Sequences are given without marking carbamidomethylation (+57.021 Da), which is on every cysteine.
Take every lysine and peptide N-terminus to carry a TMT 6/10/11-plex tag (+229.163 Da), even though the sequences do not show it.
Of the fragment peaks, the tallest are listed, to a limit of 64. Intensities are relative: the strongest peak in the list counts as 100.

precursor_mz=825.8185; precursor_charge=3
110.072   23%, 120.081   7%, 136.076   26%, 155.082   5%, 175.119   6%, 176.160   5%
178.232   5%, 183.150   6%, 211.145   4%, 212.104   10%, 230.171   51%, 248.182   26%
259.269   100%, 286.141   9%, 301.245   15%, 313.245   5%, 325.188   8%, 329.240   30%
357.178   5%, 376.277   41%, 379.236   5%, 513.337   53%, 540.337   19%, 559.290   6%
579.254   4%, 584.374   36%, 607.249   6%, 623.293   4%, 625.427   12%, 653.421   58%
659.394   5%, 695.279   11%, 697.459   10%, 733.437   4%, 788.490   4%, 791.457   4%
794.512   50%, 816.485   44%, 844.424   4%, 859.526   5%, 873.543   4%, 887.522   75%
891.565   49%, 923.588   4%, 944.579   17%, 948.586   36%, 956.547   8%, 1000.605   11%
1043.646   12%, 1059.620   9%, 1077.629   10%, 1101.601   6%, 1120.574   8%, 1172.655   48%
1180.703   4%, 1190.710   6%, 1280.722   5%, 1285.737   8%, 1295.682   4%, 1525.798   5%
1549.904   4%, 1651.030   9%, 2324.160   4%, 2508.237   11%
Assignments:
mz,ion
376.277,y(1)
513.337,y(2)
584.374,y(3)
697.459,y(4)
794.512,y(5)
891.565,y(6)
948.586,y(7)
1077.629,y(8)
1190.710,y(9)
329.240,b(1)
540.337,b(3)
653.421,b(4)
816.485,b(5)
887.522,b(6)
1000.605,b(7)
1172.655,b(9)
1285.737,b(10)
1059.620,y(8)-H2O
301.245,a(1)
625.427,a(4)
788.490,a(5)
859.526,a(6)
155.082,internal-GP
183.150,internal-PL-CO
211.145,internal-PL
212.104,internal-PN
286.141,internal-IGD
325.188,internal-PNI
357.178,internal-AIGD
379.236,internal-PPLA
559.290,internal-PNIYA
110.072,H immonium
136.076,Y immonium
230.171,whole tag
Match: VPNIYAIGDIIEGPPLAHK
Confidence in the match: 99%
Elemental formula: C110[13C]8H189N25[15N]2O30; Monoisotopic mass: 2474.4303 Da; Intensity explained: 72%; Backbone bonds with an ion: 16 of 18; Protein: Dihydrolipoyl dehydrogenase (pdhD, P21880); Protein's organism: Bacillus subtilis; Precursor neutral mass: 2474.434 Da; Peptide ends: one end was not made by the enzyme

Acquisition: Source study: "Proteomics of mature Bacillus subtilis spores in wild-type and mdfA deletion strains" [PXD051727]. The sample comes from Bacillus subtilis PY79. The sample: strain: PY79; material: mature spores; extract: high pH reversed-phase peptide fraction; fraction: 6. Digestion enzyme: trypsin. The instrument used was Orbitrap Fusion.